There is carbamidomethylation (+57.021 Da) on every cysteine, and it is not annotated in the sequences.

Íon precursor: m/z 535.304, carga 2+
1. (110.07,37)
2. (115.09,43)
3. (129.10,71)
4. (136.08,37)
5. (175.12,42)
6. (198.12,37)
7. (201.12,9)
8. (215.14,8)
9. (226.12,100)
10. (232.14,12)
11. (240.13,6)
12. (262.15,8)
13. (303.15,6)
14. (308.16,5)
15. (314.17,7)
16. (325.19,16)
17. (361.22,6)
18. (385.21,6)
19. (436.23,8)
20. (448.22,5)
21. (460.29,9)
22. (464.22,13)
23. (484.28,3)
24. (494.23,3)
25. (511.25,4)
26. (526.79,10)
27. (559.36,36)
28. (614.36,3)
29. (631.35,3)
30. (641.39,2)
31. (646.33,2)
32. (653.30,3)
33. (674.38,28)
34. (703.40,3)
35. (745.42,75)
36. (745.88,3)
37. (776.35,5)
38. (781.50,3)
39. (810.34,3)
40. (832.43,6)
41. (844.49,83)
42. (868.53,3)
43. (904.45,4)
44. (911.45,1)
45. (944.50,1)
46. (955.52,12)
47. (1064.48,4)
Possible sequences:
  [Delta:H(2)C(2)]-AQVADVVVSR [0.85]
  another sequence or form [0.15]
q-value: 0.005
Measured neutral mass: 1068.593 Da
Order not shown by the fragments: A1-Q2
What each peak is:
mz,ion
175.12,y1
198.12,a2
226.12,b2
262.15,y2
308.16,b3-NH3
314.17,internal DVV
325.19,b3
361.22,y3
385.21,internal VADV
460.29,y4
494.23,b5-NH3
511.25,b5
526.79,precursor-NH3^2
559.36,y5
674.38,y6
745.42,y7
844.49,y8
955.52,y9-NH3

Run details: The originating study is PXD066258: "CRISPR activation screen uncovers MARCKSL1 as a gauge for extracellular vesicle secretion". Taxon: Homo sapiens. TurboID streptavidin pull-down gel bands; reduction, alkylation, in-gel trypsin digestion. Peptides were produced with trypsin as the protease. Spectra were acquired by HCD fragmentation.